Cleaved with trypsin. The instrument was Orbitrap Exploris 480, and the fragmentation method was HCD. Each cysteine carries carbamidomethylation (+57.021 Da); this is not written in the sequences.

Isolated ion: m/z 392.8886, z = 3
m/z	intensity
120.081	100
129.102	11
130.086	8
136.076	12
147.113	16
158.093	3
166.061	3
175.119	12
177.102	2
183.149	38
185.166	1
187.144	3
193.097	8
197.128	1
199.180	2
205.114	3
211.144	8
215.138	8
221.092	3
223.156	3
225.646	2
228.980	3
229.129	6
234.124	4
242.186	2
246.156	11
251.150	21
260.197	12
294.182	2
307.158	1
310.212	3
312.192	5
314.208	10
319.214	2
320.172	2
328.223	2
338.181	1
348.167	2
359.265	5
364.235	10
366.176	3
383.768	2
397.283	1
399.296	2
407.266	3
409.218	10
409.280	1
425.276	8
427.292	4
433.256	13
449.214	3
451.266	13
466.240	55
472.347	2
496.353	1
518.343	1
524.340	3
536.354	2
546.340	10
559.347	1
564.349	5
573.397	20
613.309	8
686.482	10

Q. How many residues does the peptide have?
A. It has 10 residues.

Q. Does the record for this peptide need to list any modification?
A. None.

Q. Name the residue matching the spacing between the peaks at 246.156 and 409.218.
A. The separation is 163.062, consistent with tyrosine (Y) at residue mass 163.063.

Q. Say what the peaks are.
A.
120.081,F immonium
466.240,y4
251.150,b2
433.256,b4-18
451.266,b4
175.119,y1
136.076,Y immonium
246.156,y2
546.340,b5-18
314.208,int. ISL
364.235,b3
409.218,y3
613.309,y5
193.097,int. GY-28
229.129,y2-17
564.349,b5
223.156,a2
449.214,y4-17
221.092,int. GY
158.093,y1-17
205.114,y3^2+
536.354,a5
320.172,int. HIS-18
338.181,int. HIS
307.158,y5^2+

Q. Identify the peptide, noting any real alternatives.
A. LHISLFGYAR
Assignment confidence: near certain